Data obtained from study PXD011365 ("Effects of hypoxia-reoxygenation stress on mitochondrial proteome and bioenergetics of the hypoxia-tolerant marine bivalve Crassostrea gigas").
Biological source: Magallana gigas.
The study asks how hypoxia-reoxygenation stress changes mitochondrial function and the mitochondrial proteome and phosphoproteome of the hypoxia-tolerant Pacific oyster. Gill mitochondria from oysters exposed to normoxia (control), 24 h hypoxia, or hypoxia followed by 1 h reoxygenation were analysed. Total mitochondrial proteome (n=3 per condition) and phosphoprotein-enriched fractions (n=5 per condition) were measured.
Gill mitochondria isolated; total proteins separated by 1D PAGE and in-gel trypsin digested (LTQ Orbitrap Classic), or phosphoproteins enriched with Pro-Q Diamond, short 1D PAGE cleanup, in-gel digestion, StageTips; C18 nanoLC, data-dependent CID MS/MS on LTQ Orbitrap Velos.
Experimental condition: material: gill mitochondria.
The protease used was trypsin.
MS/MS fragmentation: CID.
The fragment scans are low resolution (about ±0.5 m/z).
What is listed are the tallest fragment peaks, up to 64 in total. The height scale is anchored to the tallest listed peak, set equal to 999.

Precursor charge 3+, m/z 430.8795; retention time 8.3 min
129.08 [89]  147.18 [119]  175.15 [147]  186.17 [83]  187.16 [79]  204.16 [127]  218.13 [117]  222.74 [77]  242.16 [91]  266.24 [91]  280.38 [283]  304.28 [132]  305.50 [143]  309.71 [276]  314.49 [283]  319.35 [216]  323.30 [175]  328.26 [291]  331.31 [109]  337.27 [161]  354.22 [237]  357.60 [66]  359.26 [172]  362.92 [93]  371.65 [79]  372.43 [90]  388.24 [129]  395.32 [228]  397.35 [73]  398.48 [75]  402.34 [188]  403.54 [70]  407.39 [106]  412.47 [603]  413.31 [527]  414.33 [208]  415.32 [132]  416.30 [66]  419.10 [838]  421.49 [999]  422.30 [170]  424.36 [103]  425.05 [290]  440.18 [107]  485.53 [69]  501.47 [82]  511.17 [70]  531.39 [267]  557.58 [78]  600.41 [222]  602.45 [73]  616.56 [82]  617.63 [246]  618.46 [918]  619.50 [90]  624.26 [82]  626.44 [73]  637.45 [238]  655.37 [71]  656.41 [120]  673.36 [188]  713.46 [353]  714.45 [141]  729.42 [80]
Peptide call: QDKDSVSVQER
Est. probability: 0.99
Not ruled out: none
Mods: none
Formula: C51H87N17O22
Mass error: -3.5 ppm
Intensity explained: 30%
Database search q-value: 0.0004
Measured neutral mass: 1289.617 Da
Stretches of unproven order: Q1-S5, V8-Q9
Interpreted peaks: b_8-H2O++ 421.49 | y_5 618.46 | y_5++ 309.71 | y_4 531.39 | b_3-H2O 354.22 | b_6 673.36 | y_6++ 359.26 | b_6++ 337.27 | y_1 175.15 | y_2 304.28 | y_5 iso1 619.50 | b_6-H2O 655.37 | b_9-H2O++ 485.53